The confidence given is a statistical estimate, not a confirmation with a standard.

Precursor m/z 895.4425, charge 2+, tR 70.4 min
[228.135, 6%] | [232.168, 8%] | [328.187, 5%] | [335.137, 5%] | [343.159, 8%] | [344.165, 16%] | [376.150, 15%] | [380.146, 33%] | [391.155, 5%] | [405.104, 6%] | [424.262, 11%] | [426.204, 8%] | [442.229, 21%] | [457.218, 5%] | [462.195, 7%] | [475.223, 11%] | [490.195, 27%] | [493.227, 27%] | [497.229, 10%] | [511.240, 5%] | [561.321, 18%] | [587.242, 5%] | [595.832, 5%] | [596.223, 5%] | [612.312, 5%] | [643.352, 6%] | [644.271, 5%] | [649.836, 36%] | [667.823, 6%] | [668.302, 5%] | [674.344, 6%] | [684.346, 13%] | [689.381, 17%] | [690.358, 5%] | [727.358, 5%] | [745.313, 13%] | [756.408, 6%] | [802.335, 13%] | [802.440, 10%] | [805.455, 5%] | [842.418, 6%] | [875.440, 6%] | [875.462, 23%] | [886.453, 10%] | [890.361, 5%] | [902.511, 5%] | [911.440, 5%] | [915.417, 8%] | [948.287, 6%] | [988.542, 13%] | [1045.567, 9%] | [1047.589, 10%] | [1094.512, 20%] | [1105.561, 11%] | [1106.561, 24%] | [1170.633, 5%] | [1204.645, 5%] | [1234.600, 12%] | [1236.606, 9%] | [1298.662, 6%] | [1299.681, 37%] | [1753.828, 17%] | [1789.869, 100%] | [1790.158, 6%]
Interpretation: LDM[+15.9949]NPGTGIWQSIDVK
How sure: confident
PTMs: oxidation on M3; Theoretical neutral mass: 1788.8716 Da; Precursor mass error: -0.7 ppm; Explained intensity: 35%; Cleavages seen: 9 of 15; Measured neutral mass: 1788.870 Da; Residues the ladder does not order: L1-M3, S12-K16
Peak identities:
[228.135, 6%] unassigned | [232.168, 8%] unassigned | [328.187, 5%] int. IDV | [335.137, 5%] unassigned | [343.159, 8%] unassigned | [344.165, 16%] unassigned | [376.150, 15%] b3+ | [380.146, 33%] unassigned | [391.155, 5%] unassigned | [405.104, 6%] unassigned | [424.262, 11%] unassigned | [426.204, 8%] unassigned | [442.229, 21%] unassigned | [457.218, 5%] unassigned | [462.195, 7%] unassigned | [475.223, 11%] unassigned | [490.195, 27%] b4+ | [493.227, 27%] unassigned | [497.229, 10%] unassigned | [511.240, 5%] unassigned | [561.321, 18%] y5+ | [587.242, 5%] b5+ | [595.832, 5%] unassigned | [596.223, 5%] unassigned | [612.312, 5%] int. PGTGIW | [643.352, 6%] unassigned | [644.271, 5%] b6+ | [649.836, 36%] unassigned | [667.823, 6%] unassigned | [668.302, 5%] unassigned | [674.344, 6%] unassigned | [684.346, 13%] unassigned | [689.381, 17%] y6+ | [690.358, 5%] unassigned | [727.358, 5%] unassigned | [745.313, 13%] b7+ | [756.408, 6%] unassigned | [802.335, 13%] b8+ | [802.440, 10%] unassigned | [805.455, 5%] unassigned | [842.418, 6%] unassigned | [875.440, 6%] unassigned | [875.462, 23%] y7+ | [886.453, 10%] unassigned | [890.361, 5%] unassigned | [902.511, 5%] unassigned | [911.440, 5%] unassigned | [915.417, 8%] b9+ | [948.287, 6%] unassigned | [988.542, 13%] y8+ | [1045.567, 9%] y9+ | [1047.589, 10%] unassigned | [1094.512, 20%] unassigned | [1105.561, 11%] unassigned | [1106.561, 24%] unassigned | [1170.633, 5%] unassigned | [1204.645, 5%] unassigned | [1234.600, 12%] unassigned | [1236.606, 9%] unassigned | [1298.662, 6%] unassigned | [1299.681, 37%] unassigned | [1753.828, 17%] unassigned | [1789.869, 100%] p+ | [1790.158, 6%] unassigned

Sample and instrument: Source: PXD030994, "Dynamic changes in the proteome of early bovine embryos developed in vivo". The specimen is from Bos taurus. Cleavage enzyme: trypsin. Instrument | timsTOF Pro.